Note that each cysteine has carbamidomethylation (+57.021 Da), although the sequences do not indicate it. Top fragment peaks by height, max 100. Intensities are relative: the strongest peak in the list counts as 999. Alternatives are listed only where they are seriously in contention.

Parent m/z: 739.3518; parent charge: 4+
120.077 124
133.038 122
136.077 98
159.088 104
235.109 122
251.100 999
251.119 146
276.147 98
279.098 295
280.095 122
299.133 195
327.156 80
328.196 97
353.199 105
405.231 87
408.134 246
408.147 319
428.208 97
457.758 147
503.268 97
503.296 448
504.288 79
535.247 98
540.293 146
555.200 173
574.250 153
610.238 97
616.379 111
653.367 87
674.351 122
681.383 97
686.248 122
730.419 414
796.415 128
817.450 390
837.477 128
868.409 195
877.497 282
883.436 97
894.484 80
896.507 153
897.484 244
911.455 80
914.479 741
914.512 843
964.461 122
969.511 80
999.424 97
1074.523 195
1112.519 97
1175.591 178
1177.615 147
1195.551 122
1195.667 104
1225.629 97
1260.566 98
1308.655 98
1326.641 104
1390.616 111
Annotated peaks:
m/z 503.296: y5
m/z 616.379: y6 +L
m/z 730.419: y7 +N
m/z 817.450: y8 +S
m/z 914.512: y9 +P
m/z 457.758: y9^2
m/z 1074.523: y10 +C
m/z 1175.591: y11 +T
m/z 279.098: b2 +DY
m/z 408.134: b3 +E
m/z 555.200: b4 +F
m/z 686.248: b5 +M
m/z 1390.616: b11
m/z 328.196: y3-NH3
m/z 896.507: y9-H2O
m/z 897.484: y9-NH3
m/z 251.100: a2
m/z 299.133: int PSN
m/z 136.077: imm. Y
Candidate peptides: {"DYEFMWNPHLGYILTCPSNLGTGLR": 0.99}
Mass error: -3.7 ppm
Source protein: Creatine kinase B-type (CKB, P12277)
Measured neutral mass: 2953.378 Da

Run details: Origin (species): Homo sapiens. Tryptic digest of 4 µg cell lysate injected directly onto a 2 m, 100 µm i.d. monolithic silica C18 capillary column; 8 h gradient at 500 nL/min; TripleTOF 5600; triplicate measurements. Recorded for this sample: strain: induced pluripotent stem cell line 606A1, passage 46; material: cell lysate. Proteins were cut into peptides with trypsin. The peptides were measured on TripleTOF 5600.